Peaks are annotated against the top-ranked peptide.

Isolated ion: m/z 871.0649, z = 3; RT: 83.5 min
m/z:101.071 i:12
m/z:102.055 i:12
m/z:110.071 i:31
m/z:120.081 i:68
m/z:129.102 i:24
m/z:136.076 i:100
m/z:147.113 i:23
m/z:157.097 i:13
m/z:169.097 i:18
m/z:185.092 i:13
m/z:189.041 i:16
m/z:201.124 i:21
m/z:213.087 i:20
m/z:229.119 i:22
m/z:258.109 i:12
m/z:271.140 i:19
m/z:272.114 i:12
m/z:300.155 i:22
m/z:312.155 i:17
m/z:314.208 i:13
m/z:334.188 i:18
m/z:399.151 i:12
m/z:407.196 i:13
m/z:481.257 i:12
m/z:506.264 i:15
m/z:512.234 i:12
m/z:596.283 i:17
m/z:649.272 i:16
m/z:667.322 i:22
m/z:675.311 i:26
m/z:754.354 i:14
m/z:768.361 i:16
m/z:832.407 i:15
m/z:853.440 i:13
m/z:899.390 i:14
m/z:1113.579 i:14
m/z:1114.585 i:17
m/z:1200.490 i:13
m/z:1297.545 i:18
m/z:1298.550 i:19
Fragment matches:
imm(E): 102.055
imm(F): 120.081
a2: 129.102
imm(Y): 136.076
y1: 147.113
b2: 157.097
SP internal: 185.092
DL-CO internal: 201.124
PD internal: 213.087
DL internal: 229.119
b3: 271.140
ADL internal: 300.155
PDGE internal: 399.151
y3: 407.196
y4: 506.264
y11^2: 649.272
y6: 768.361
y10: 1200.490
y11: 1297.545
y11 M+1: 1298.550
Proposed peptides:
  VGNLFSADLFYSPDGEMFDVMEK [90%]
Formula: C118H171N25O38S2; Theoretical neutral mass: 2610.1658 Da; Intensity explained: 60%; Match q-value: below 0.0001

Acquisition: Digestion protease: trypsin. Fragmented using HCD.